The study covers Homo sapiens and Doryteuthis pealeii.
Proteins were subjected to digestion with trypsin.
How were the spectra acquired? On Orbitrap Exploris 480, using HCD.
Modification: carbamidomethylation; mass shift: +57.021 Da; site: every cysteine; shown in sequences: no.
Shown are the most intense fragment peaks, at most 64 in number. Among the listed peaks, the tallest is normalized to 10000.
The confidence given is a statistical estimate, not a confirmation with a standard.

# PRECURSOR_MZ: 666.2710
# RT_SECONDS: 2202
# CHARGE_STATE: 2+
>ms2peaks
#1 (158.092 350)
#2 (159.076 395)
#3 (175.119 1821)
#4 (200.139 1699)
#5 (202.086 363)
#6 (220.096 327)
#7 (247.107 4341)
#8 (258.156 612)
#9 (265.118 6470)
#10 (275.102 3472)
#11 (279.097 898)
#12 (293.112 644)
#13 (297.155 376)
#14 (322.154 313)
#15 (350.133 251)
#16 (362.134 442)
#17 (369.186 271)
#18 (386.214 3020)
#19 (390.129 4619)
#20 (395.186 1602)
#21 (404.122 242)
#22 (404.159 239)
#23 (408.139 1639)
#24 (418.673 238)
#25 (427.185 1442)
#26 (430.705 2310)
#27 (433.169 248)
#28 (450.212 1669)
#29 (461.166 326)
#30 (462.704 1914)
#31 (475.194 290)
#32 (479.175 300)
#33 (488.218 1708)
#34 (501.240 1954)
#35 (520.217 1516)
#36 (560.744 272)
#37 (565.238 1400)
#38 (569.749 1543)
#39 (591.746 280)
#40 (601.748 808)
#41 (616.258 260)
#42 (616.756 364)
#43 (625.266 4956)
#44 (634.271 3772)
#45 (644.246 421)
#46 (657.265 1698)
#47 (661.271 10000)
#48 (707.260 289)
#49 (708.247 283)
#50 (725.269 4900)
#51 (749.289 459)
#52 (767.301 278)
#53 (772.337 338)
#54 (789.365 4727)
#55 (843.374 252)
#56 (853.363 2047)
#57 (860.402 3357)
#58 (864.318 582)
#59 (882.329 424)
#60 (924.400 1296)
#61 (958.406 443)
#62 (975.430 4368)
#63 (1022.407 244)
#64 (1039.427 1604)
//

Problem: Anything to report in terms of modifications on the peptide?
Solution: Yes. What should be reported: oxidation on M9.

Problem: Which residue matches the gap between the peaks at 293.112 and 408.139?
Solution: The separation is 115.027, consistent with aspartate (D) at residue mass 115.027.

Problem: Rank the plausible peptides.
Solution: EYDAKCDQM(+15.99)R, 0.99

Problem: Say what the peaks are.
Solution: 661.271 y5-CH4SO, 265.118 a2, 725.269 y5, 789.365 y6-CH4SO, 390.129 b3-H2O, 975.430 y8-CH4SO, 634.271 precursor-CH4SO(2+), 275.102 b2-H2O, 860.402 y7-CH4SO, 386.214 y3-CH4SO, 430.705 y7-CH4SO(2+), 853.363 y6, 501.240 y4-CH4SO, 462.704 y7(2+), 175.119 y1, 488.218 y8-CH4SO(2+), 200.139 int. AK, 657.265 precursor-H2O(2+), 450.212 y3, 408.139 b3, 1039.427 y8, 395.186 y6-CH4SO(2+), 569.749 y9-CH4SO(2+), 520.217 y8(2+), 427.185 y6(2+), 565.238 y4, 924.400 y7, 279.097 int. YD, 601.748 y9(2+), 293.112 b2, 258.156 y2-CH4SO, 864.318 b7-H2O, 749.289 b6-H2O, 882.329 b7, 158.092 y1-NH3, 461.166 b4-H2O, 322.154 y2, 479.175 b4, 475.194 int. DAKC, 707.260 y5-H2O, 708.247 y5-NH3, 767.301 b6, 350.133 int. YDA, 1022.407 y8-NH3, 404.122 int. CDQ, 404.159 int. KCD, 418.673 y6-NH3(2+)

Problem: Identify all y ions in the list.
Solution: y1, y2, y3, y4, y5, y6, y7, y8 and y9.

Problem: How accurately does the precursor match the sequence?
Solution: The m/z should be 666.2714 in theory, so the error is -0.6 ppm.